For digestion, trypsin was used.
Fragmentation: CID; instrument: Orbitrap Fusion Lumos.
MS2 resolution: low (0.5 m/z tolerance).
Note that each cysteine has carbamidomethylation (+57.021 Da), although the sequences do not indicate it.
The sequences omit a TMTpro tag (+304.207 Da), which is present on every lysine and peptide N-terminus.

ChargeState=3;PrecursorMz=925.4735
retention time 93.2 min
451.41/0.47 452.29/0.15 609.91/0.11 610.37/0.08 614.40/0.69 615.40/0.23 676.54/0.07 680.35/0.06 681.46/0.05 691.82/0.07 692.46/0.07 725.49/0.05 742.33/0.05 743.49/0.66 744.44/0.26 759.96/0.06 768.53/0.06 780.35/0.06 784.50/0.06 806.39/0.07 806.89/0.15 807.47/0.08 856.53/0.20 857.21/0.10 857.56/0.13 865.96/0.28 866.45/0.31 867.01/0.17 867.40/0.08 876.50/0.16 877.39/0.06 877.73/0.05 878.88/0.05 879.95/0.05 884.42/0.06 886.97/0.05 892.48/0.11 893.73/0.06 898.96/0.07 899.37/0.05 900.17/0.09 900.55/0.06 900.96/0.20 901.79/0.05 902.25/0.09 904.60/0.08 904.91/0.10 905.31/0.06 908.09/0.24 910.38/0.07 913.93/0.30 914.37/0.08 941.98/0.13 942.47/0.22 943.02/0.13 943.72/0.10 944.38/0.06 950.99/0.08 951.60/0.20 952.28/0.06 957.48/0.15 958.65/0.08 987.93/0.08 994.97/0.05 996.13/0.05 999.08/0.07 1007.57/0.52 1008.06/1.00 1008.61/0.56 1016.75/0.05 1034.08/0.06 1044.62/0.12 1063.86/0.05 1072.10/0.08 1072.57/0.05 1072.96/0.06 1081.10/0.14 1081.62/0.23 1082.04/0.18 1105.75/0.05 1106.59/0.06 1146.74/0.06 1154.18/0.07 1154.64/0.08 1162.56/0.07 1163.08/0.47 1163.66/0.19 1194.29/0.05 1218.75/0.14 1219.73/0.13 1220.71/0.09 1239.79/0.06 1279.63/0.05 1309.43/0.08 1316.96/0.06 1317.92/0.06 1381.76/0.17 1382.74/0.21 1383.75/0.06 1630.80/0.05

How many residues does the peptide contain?
18 residues in total.

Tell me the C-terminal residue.
It is lysine (K).

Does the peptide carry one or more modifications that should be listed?
Yes, it has oxidation on M11.

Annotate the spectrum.
y(1) at 451.41, y(2) at 614.40, y(3) at 743.49, y(4) at 856.53, y(5) at 957.48, y(6) at 1044.62, b(3) at 680.35, b(5) at 876.50, b(8) at 1218.75, b(8) 2+ at 609.91, b(9) at 1381.76, b(12) 2+ at 865.96, b(16) 2+ at 1081.10, y(3)-H2O at 725.49, b(12)-H2O 2+ at 857.21, b(14)-H2O 2+ at 950.99, b(15)-H2O 2+ at 1007.57, b(16)-H2O 2+ at 1072.10, y(1) M+1 at 452.29, y(2) M+1 at 615.40, y(3) M+1 at 744.44, b(5) M+1 at 877.39, y(5) M+1 at 958.65, b(8) M+1 at 1219.73

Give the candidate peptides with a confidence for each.
EMDPVTQLYTM(+15.99)TSTLEYK
Match confidence: 99%

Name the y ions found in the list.
y1, y2, y3, y4, y5 and y6.